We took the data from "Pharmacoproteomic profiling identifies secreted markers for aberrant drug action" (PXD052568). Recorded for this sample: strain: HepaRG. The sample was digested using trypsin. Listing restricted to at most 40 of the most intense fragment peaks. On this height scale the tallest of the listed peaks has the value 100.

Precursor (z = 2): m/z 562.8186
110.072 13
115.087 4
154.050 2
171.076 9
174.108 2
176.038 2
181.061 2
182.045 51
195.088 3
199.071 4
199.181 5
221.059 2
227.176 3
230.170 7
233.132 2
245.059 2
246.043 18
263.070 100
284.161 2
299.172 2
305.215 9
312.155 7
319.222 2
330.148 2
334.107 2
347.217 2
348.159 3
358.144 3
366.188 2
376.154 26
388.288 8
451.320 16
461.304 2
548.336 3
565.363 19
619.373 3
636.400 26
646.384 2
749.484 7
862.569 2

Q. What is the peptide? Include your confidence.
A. DM(+15.99)LLANK(+304.21)
Match probability: 99%

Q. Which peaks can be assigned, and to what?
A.
y1: 451.320
y2: 565.363
y3: 636.400
y4: 749.484
y5: 862.569
b2: 263.070
b3: 376.154
y2-NH3: 548.336
y3-NH3: 619.373
b2-CH4SO: 199.071
b2-H2O: 245.059
b3-CH4SO: 312.155
b3-H2O: 358.144
a3: 348.159
internal-LL-CO: 199.181
internal-LL: 227.176
internal-LAN: 299.172
tag ion: 305.215

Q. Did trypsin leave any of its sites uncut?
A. No missed sites.

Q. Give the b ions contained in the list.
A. b2 and b3.

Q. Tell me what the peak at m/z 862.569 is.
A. At m/z 862.569 the ion is y5, which denotes the last 5 residues (LLANK), charge 1+.